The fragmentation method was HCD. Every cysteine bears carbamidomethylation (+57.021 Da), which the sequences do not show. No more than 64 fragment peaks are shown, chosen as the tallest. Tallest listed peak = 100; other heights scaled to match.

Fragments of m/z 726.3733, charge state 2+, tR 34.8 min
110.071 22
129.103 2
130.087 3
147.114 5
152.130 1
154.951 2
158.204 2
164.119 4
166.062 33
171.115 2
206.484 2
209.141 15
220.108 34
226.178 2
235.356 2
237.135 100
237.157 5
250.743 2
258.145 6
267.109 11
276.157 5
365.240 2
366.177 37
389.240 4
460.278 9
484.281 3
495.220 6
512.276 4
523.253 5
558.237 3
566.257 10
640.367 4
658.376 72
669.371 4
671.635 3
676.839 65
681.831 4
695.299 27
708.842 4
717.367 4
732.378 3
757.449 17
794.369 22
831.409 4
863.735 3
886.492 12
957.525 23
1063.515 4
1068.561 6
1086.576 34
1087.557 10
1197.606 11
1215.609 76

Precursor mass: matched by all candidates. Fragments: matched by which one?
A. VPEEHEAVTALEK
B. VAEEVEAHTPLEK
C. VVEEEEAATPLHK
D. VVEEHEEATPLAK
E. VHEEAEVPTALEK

Best fit: E
Count the b and y ions that match: 6 for A, 7 for B, 2 for C, 2 for D and 18 for E.

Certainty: confident, 99%
Peaks accounted for: 110.071 is H immonium | 129.103 is y1-H2O | 130.087 is y1-NH3 | 147.114 is y1 | 209.141 is a2 | 237.135 is b2 | 258.145 is y2-H2O | 267.109 is int. HE | 276.157 is y2 | 366.177 is b3 | 389.240 is y3 | 460.278 is y4 | 495.220 is b4 | 512.276 is int. PTALE | 523.253 is b10-H2O 2+ | 566.257 is b5 | 640.367 is y6-H2O | 658.376 is y6 | 676.839 is y12 2+ | 695.299 is b6 | 717.367 is p-H2O 2+ | 757.449 is y7 | 794.369 is b7 | 886.492 is y8 | 957.525 is y9 | 1063.515 is b10 | 1068.561 is y10-H2O | 1086.576 is y10 | 1197.606 is y11-H2O | 1215.609 is y11